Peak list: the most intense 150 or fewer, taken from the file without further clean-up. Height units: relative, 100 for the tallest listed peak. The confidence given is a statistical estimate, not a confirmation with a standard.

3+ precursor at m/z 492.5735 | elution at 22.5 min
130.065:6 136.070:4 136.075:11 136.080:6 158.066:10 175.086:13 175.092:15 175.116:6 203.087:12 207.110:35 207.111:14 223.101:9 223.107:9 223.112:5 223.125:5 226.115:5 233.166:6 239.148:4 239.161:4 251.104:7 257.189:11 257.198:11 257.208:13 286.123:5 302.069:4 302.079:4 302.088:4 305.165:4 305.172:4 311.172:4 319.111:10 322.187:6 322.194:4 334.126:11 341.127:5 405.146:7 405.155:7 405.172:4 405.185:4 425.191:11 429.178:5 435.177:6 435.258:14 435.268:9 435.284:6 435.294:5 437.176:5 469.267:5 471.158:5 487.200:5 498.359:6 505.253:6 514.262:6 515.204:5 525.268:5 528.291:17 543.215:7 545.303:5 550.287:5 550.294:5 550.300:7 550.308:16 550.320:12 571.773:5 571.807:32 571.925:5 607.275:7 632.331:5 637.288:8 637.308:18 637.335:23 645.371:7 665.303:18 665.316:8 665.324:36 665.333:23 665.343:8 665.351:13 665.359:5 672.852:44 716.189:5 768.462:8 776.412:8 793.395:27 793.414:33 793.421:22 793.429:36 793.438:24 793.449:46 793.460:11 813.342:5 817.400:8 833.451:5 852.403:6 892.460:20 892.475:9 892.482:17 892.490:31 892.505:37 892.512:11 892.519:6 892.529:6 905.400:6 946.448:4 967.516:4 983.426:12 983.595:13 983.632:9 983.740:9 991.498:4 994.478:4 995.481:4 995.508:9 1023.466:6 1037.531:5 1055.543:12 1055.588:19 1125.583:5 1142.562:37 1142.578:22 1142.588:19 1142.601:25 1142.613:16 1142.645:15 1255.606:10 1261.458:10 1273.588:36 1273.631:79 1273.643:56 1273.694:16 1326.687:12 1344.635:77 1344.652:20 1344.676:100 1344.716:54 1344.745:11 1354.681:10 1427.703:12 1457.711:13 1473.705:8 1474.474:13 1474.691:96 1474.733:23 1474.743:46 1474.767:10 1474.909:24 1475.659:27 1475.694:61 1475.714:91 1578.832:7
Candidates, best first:
- MAMSYVKDDIFR, confident
Modifications: none
Calculated monoisotopic mass: 1474.6949 Da
Source protein: Sequestosome-1 (SQSTM1, Q13501)
Residues: 85-96
Protein's organism: Homo sapiens
Measured neutral mass: 1474.699 Da
Stretches of unproven order: none
Identified fragments: 136.075 = imm(Y), 175.092 = a2, 175.116 = y1, 203.087 = b2, 305.165 = y2-NH3, 322.187 = y2, 334.126 = b3, 435.268 = y3, 528.291 = y8^2+, 550.300 = y4, 571.807 = y9^2+, 637.308 = y10^2+, 665.303 = b6-H2O, 665.324 = y5, 672.852 = y11^2+, 776.412 = y6-NH3, 793.395 = b7-H2O, 793.421 = y6, 892.490 = y7, 1023.466 = b9-H2O, 1037.531 = y8-H2O, 1055.543 = y8, 1125.583 = y9-NH3, 1142.588 = y9, 1255.606 = y10-H2O, 1273.631 = y10, 1326.687 = y11-H2O, 1344.652 = y11, 1475.714 = p

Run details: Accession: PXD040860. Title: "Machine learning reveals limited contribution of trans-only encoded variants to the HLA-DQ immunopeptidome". Origin (species): Homo sapiens. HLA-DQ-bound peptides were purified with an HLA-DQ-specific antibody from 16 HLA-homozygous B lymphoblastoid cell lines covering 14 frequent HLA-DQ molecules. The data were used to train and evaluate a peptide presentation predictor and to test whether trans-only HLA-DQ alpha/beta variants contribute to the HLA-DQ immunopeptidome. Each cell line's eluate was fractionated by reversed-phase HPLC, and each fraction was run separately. Sample details: run type: fraction series; strain: IHW09063; material: HLA-homozygous B lymphoblastoid cells; medium: RPMI with 15% fetal bovine serum and sodium pyruvate; extract: HLA-DQ-bound peptides (SPVL3 antibody affinity eluate); fraction: RP-HPLC fraction 22. No enzymatic digestion preceded the measurement of these peptides. Run on TripleTOF 5600.